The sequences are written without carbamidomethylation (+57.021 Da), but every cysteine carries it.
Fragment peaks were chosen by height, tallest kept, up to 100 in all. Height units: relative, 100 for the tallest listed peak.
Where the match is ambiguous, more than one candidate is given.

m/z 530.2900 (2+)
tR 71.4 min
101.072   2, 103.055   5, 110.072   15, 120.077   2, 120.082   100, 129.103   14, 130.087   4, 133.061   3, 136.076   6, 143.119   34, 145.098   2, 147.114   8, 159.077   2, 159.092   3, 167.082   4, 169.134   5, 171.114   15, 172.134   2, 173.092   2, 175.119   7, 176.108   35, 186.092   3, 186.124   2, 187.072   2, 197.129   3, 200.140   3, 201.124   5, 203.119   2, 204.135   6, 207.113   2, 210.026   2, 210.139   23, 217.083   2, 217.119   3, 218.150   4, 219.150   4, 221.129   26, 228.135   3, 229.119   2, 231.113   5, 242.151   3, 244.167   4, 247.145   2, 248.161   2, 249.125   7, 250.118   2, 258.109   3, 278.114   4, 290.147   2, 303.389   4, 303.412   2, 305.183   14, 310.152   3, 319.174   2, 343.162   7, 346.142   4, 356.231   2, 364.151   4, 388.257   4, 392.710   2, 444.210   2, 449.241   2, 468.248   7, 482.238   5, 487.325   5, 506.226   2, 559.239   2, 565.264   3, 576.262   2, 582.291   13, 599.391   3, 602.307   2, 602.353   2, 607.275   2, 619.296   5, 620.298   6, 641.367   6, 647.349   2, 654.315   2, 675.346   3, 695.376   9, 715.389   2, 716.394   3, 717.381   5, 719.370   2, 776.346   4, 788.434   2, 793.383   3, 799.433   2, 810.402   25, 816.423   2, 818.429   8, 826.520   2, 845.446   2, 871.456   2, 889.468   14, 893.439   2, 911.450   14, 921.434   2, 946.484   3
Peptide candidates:
1. GIATN[+0.9840]DVGIAK - 0.98
Modified residues: deamidation on N5 | Molecular formula: C45H78N12O17 | Theoretical neutral mass: 1058.5608 Da | Share of listed intensity explained: 21% | Cleavages seen: 8 of 10 | Protein match: Electron transfer flavoprotein-ubiquinone oxidoreductase (Etf-QO, Q7JWF1) | Neutral mass: 1058.565 Da | Order not fixed by the main ion series: G1-I2, G8-I9
What each peak is: 147.114 = y1; 218.150 = y2; 388.257 = y4; 487.325 = y5; 244.167 = y5++; 602.353 = y6; 717.381 = y7; 818.429 = y8; 889.468 = y9; 171.114 = b2; 242.151 = b3; 129.103 = y1-H2O; 130.087 = y1-NH3; 200.140 = y2-H2O; 201.124 = y2-NH3; 871.456 = y9-H2O; 654.315 = b7-H2O; 143.119 = a2

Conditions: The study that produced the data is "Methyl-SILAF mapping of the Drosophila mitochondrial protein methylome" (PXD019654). The sample was prepared from Drosophila melanogaster. For digestion, trypsin was used. These are HCD spectra.